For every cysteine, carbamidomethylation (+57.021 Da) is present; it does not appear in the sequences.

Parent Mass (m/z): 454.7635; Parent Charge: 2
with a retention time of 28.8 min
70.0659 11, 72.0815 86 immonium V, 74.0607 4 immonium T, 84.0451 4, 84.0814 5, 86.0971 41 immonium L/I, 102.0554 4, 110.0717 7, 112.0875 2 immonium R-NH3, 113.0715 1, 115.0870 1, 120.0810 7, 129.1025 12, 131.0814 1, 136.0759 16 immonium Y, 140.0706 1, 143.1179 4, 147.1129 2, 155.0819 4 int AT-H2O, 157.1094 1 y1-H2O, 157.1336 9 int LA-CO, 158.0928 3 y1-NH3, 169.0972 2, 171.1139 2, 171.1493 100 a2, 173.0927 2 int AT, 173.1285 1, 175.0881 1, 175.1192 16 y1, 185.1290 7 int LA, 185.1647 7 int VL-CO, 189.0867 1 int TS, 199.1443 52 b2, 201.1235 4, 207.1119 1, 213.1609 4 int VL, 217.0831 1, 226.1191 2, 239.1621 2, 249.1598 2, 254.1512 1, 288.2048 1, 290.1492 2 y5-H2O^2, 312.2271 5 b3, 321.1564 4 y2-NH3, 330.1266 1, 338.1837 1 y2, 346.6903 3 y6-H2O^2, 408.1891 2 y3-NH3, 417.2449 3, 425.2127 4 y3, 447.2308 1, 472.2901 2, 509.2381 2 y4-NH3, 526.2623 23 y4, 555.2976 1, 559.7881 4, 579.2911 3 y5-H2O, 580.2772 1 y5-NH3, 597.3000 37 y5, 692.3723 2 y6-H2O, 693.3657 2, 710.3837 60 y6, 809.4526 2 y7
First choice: VVLATSYR
Assignment confidence: 99%
Mods: none
Calculated monoisotopic mass: 907.5127 Da
Bonds covered: 7 of 7
Protein match: Nucleotide phosphorylase (FRAAL1255, Q0RRA4)
Organism: Frankia alni
Order not fixed by the main ion series: none

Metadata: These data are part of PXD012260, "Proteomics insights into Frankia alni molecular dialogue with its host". Material from Frankia alni ACN14a was analysed. The digestion used trypsin. The mass spectrometer used for acquisition was Q Exactive.